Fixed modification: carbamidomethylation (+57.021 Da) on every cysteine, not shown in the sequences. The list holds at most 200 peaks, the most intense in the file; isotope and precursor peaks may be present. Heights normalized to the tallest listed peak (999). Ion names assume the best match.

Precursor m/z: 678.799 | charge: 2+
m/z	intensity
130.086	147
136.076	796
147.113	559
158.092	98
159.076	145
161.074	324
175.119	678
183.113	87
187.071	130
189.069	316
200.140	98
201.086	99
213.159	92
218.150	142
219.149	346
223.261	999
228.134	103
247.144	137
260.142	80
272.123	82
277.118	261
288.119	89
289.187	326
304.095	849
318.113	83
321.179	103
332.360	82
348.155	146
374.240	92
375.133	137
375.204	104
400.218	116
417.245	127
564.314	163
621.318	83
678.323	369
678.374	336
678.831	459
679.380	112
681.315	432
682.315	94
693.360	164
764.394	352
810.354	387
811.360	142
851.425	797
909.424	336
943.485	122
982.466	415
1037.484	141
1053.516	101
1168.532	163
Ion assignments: 147.113: y1 +K, 218.150: y2 +A, 289.187: y3 +A, 417.245: y4 +Q, 564.314: y5 +F, 693.360: y6 +E, 764.394: y7 +A, 851.425: y8 +S, 982.466: y9 +M, 1168.532: y11 +DA, 189.069: b2 +GM, 304.095: b3 +D, 375.133: b4 +A, 130.086: y1-NH3, 200.140: y2-H2O, 400.218: y4-NH3, 161.074: a2, 159.076: int SA, 187.071: int DA, 201.086: int AE, 277.118: int EF, 288.119: int SAE, 318.113: int MDA, 348.155: int AEF
Top hit: GMDAMSAEFQAAK (prob. 0.99)
Modified residues: none | Formula: C56H89N15O20S2 | Intensity explained: 47% | Cleavages seen: 11 of 12 | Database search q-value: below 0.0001 | Stretches of unproven order: G1-M2

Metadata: The sample was taken from Cajanus cajan. Experimental condition: material: leaf. Proteolytic enzyme: trypsin. Which instrument? Q Exactive HF.